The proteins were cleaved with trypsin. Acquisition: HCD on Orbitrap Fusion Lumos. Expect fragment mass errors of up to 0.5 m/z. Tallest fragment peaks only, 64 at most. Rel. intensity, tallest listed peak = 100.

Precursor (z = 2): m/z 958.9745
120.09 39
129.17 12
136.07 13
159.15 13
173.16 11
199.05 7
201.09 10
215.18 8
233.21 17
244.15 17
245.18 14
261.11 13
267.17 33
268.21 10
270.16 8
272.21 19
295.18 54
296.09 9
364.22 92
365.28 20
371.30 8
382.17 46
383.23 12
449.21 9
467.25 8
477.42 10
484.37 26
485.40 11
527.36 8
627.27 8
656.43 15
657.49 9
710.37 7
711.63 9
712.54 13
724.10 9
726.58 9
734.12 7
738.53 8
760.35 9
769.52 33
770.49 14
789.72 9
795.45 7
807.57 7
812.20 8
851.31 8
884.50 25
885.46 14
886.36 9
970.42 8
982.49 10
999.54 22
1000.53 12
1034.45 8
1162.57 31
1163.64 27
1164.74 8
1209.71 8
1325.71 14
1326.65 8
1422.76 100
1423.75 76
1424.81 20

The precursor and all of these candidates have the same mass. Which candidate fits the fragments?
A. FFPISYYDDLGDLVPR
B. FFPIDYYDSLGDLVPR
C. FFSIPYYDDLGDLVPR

(C)
Matched b and y fragment ions: 12 for A, 8 for B and 14 for C.

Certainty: confident, 99%
Annotated peaks:
272.21,y2
371.30,y3
484.37,y4
656.43,y6
769.52,y7
884.50,y8
999.54,y9
1162.57,y10
1325.71,y11
1422.76,y12
812.20,y14++
295.18,b2
382.17,b3
982.49,y9-NH3
364.22,b3-H2O
477.42,b4-H2O
267.17,a2
136.07,Imm-Y
365.28,b3-H2O M+1
383.23,b3 M+1
485.40,y4 M+1
770.49,y7 M+1
885.46,y8 M+1
1000.53,y9 M+1
1163.64,y10 M+1
1326.65,y11 M+1
1423.75,y12 M+1